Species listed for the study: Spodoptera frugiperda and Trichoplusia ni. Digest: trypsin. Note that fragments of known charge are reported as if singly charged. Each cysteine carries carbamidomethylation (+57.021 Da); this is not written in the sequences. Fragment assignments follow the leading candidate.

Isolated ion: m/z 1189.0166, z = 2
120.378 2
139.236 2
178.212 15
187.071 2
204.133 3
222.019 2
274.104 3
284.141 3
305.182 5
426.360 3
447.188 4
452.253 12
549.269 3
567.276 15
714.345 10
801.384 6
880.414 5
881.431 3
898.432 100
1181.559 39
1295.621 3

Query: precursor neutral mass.
2376.019 Da; that is (m/z − 1.00728) times 2.

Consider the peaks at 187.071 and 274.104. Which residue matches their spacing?
Difference 87.033, in line with serine (S) (residue mass 87.032).

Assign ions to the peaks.
204.133 = y2 +GK | 305.182 = y3 +T | 452.253 = y4 +F | 567.276 = y5 +N[+0.9840] | 714.345 = y6 +F | 801.384 = y7 +S | 898.432 = y8 +P | 1181.559 = y10 +PW | 1295.621 = y11 +N | 187.071 = b2 +GE | 274.104 = b3 +S | 549.269 = y5-H2O | 880.414 = y8-H2O | 284.141 = internal-PW | 447.188 = internal-PSFN[+0.9840]

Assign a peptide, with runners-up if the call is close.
{"GESTDGSGVEYNPWPSFN[+0.9840]FTGK": 0.99}

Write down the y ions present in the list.
y2, y3, y4, y5, y6, y7, y8, y10 and y11.